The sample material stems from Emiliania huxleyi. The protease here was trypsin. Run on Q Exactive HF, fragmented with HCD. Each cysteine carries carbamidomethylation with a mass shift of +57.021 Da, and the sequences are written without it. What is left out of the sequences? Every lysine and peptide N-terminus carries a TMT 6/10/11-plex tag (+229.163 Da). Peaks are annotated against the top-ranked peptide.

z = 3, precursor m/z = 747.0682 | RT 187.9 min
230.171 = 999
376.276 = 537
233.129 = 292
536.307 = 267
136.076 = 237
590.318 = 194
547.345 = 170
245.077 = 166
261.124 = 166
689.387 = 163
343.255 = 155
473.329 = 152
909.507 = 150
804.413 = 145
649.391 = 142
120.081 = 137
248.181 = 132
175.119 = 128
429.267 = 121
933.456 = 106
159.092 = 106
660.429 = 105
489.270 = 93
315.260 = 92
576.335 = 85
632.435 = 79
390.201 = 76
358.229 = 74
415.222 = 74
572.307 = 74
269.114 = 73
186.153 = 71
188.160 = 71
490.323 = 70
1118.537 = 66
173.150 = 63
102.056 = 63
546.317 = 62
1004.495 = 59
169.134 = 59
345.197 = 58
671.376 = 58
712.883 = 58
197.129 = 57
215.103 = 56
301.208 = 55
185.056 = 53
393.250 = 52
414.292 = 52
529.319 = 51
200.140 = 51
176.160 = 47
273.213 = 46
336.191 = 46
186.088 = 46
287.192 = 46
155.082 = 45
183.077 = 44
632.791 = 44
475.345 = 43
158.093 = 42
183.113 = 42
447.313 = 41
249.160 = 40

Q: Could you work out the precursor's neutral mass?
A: 2238.183 Da; that is (m/z − 1.00728) times 3.

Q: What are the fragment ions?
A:
376.276	y1 +K
536.307	y2 +C
649.391	y3 +I
909.507	y5 +PY
390.201	b1 +C
489.270	b2 +V
590.318	b3 +T
689.387	b4 +V
804.413	b5 +D
933.456	b6 +E
1004.495	b7 +A
1118.537	b8 +N
572.307	b3-H2O
671.376	b4-H2O
415.222	internal-VTVD
102.056	imm E
136.076	imm Y
230.171	whole tag

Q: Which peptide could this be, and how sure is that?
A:
1) CVTVDEANIVPYICK, confident, 99%

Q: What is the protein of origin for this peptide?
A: Clathrin heavy chain linker core motif domain-containing protein (EHUX00137_LOCUS25316, A0A7S3SR03), residues 359 to 373; it is shared, with other genes numbering 2.

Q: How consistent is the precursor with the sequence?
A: Calculated m/z 747.0671 implies an error of +1.5 ppm.

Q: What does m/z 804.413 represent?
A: That's b5 at m/z 804.413, in other words the first 5 residues (CVTVD), charge 1+.

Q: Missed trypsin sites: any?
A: None.